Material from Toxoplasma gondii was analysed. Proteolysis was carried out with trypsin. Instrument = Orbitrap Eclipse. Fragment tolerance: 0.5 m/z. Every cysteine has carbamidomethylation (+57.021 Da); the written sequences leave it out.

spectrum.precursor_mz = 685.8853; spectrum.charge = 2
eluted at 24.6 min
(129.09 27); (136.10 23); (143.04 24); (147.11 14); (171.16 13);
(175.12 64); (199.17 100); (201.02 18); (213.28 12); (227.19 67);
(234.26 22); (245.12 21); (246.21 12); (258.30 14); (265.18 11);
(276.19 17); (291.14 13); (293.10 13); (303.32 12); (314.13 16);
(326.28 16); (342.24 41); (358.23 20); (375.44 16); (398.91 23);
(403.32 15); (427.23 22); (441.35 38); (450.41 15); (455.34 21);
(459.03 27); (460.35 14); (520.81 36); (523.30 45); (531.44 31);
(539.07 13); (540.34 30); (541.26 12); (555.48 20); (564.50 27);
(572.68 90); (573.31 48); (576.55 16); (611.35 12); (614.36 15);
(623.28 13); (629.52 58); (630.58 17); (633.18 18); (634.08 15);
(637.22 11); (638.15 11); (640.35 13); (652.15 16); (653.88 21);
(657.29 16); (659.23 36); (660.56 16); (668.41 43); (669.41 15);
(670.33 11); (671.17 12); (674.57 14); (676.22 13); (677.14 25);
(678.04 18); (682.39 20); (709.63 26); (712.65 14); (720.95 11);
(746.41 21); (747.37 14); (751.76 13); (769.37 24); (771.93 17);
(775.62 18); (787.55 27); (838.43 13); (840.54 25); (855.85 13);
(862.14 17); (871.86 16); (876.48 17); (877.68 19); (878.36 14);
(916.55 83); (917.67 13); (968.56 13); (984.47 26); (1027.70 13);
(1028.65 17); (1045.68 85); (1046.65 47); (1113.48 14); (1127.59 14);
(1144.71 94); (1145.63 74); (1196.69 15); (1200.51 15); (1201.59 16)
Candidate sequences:
1) IIVEEQQKLDR (very strong, 99%)
Theoretical neutral mass: 1369.7565 Da
Explained intensity: 40%
Protein: Uncharacterized protein (TGME49_289540, S8EZZ7)
Order taken from the database: L9-D10
Annotation:
175.12,y1
199.17,a2
227.19,b2
326.28,b3
403.32,y3
455.34,b4
459.03,y7^2
523.30,y8^2
531.44,y4
629.52,y10^2
659.23,y5
677.14,p-H2O^2
712.65,b6
787.55,y6
840.54,b7
916.55,y7
917.67,y7+i
968.56,b8
1045.68,y8
1046.65,y8+i
1144.71,y9
1145.63,y9+i
1196.69,b10